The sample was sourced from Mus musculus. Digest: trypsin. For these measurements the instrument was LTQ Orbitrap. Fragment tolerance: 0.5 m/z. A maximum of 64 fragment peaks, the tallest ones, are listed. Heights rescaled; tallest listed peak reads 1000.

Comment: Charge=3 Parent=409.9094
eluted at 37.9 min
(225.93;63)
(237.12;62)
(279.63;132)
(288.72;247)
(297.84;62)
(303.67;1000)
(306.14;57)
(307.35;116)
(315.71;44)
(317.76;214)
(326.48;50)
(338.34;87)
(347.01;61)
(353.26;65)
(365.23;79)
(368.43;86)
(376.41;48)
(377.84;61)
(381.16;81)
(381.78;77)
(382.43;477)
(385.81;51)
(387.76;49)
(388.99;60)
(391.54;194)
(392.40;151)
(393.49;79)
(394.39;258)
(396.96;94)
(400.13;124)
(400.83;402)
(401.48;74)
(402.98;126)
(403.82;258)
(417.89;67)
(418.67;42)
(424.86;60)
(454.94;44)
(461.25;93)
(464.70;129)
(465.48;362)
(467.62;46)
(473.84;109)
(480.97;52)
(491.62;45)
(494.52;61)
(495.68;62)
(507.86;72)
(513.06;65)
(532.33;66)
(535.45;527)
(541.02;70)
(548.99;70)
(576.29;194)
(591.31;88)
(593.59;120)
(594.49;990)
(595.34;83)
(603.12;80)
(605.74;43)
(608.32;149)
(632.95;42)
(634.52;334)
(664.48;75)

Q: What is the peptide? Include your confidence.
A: {"FK(+6)VPGVEASGPK(+6)": "near certain"}

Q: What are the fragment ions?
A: {"297.84": "y6++", "307.35": "y3+", "317.76": "b6++", "382.43": "b7++", "394.39": "y4+", "417.89": "b8++", "465.48": "y5+", "473.84": "y10++", "535.45": "b5+", "541.02": "y11++", "594.49": "y6+", "595.34": "y6+ M+1", "634.52": "b6+"}

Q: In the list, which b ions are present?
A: b5, b6, b7 and b8.

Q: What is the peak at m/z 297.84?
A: Ion y6++ is the peak at m/z 297.84: the last 6 residues (EASGPK), charge 2+.